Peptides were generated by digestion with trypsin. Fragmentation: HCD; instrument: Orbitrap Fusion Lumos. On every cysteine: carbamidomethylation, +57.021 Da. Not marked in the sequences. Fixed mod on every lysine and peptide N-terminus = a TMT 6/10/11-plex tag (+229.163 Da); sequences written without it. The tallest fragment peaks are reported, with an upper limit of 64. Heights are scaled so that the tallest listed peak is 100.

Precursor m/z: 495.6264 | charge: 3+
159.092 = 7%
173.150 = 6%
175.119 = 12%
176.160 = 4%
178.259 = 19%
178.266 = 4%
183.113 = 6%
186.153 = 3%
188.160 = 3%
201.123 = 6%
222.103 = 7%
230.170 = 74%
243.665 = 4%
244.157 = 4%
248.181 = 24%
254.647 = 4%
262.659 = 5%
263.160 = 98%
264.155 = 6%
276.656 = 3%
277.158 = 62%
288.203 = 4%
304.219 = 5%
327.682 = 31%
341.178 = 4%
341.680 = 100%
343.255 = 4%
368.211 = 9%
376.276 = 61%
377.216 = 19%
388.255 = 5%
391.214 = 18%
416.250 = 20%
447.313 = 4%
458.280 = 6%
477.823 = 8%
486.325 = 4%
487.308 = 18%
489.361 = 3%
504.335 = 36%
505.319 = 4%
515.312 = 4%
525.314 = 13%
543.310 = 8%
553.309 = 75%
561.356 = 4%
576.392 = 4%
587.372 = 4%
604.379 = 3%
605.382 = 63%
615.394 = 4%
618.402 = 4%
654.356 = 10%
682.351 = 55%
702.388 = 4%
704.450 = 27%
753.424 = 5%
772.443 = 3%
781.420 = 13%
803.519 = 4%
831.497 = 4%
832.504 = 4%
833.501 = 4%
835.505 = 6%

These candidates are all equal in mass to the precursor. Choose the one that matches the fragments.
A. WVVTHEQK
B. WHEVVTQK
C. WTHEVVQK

The answer is B, WHEVVTQK.

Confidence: firm, 99%
What each peak is: 159.092 (Imm-W), 183.113 (int(VT-H2O)), 201.123 (int(VT)), 230.170 (whole tag), 244.157 (y2-NH3²⁺), 277.158 (b2²⁺), 341.680 (b3²⁺), 376.276 (y1), 388.255 (a1), 391.214 (b4²⁺), 416.250 (b1), 486.325 (y2-H2O), 487.308 (y2-NH3), 504.335 (y2), 525.314 (a2), 553.309 (b2), 587.372 (y3-H2O), 605.382 (y3), 654.356 (a3), 682.351 (b3), 704.450 (y4), 753.424 (a4), 781.420 (b4), 803.519 (y5)